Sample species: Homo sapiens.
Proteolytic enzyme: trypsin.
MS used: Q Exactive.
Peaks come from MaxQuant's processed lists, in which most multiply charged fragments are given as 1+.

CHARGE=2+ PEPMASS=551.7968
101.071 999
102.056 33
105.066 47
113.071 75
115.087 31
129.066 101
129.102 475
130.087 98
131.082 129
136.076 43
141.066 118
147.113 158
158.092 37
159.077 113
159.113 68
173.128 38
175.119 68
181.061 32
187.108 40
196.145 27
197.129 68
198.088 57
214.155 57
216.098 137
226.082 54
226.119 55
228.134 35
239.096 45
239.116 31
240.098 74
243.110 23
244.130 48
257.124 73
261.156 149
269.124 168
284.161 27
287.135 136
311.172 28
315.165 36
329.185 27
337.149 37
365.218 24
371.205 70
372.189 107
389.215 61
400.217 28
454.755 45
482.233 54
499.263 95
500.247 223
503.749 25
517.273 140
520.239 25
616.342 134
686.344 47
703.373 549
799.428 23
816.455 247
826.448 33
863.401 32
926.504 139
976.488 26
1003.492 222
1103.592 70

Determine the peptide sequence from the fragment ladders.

The neutral mass of the precursor (m/z 551.7968, 2+) is 1101.579 Da.

Starting from water plus a proton (19.018), the y series reads from the C-terminus:
y1 147.113: +128.095 = K
y2 261.156: +114.043 = N
y3 389.215: +128.059 = Q
y4 517.273: +128.058 = Q
y5 616.342: +99.069 = V
y6 703.373: +87.031 = S
y7 816.455: +113.082 = L/I
Interval from the last y ion to the full peptide (MH+): 286.13 = a gap that this step does not resolve

b ions, from the N-terminus, starting at a proton (1.007):
b2 159.077: +158.070 = a gap that could be A + S, or G + T
b3 287.135: +128.058 = Q
b4 400.217: +113.082 = L/I

The steps fix (158.070 Da)QLSVQQNK, where a mass stands for residues that they leave open. Each L may be isoleucine.

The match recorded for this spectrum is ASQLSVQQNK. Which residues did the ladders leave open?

Gap 158.070 -> AS (158.069)
Its calculated mass is 1101.578 Da, and the precursor gives 1101.579.

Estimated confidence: confident, 99%
Explained peaks:
Q immonium	101.071
y6	703.373
y1-H2O	129.102
y7	816.455
y4-NH3	500.247
b3-H2O	269.124
y1	147.113
y2	261.156
y4	517.273
y8-H2O	926.504
int SQ	216.098
b3	287.135
y5	616.342
a2	131.082
b2-H2O	141.066
b2	159.077
y3-NH3	372.189
y1-NH3	130.087
y4-H2O	499.263
int QQ	257.124
y3-H2O	371.205
int SV-CO	159.113
y3	389.215
int SQ-H2O	198.088
y2-NH3	244.130
y6-NH3	686.344
int SV	187.108
int SVQ	315.165
int VQ	228.134
int SQL-H2O	311.172
b4	400.217
int SQL	329.185
y7-NH3	799.428
int QN	243.110